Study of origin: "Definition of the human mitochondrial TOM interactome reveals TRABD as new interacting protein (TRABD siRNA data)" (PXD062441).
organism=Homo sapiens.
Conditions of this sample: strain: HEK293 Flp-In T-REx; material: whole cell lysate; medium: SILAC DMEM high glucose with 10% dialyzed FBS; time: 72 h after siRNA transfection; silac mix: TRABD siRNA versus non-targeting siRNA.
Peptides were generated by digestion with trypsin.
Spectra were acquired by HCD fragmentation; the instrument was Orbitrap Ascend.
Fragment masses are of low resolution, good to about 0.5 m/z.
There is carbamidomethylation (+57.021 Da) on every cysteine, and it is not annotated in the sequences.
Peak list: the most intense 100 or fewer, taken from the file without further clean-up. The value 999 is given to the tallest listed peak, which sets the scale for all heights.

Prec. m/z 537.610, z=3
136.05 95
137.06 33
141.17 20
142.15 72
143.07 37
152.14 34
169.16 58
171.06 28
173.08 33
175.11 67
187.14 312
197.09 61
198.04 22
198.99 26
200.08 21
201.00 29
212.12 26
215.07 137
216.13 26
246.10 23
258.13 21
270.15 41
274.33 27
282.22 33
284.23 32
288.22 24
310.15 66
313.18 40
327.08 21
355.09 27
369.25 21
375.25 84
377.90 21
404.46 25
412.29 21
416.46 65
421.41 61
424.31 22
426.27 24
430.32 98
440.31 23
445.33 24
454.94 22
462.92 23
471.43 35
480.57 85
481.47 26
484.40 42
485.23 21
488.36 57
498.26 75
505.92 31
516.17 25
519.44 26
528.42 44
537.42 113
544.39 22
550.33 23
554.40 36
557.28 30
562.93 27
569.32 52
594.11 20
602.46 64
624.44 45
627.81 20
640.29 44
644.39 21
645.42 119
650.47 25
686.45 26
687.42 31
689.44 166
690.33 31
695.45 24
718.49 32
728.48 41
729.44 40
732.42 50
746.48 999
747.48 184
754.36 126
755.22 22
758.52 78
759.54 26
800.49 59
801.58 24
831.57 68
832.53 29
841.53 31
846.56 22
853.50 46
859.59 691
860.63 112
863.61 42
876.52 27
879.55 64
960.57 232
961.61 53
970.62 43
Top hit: HCLSAANVIFGQTGK[Label:13C(6)15N(2)]
Confidence: leaning, 65%
Measured neutral mass: 1609.808 Da
Marked peaks: 754.36: b7 | 645.42: y6 | 758.52: y7 | 569.32: b5 | 853.50: b8 | 640.29: b6 | 270.15: a2 | 313.18: y3 | 759.54: y7 M+1 | 755.22: b7 M+1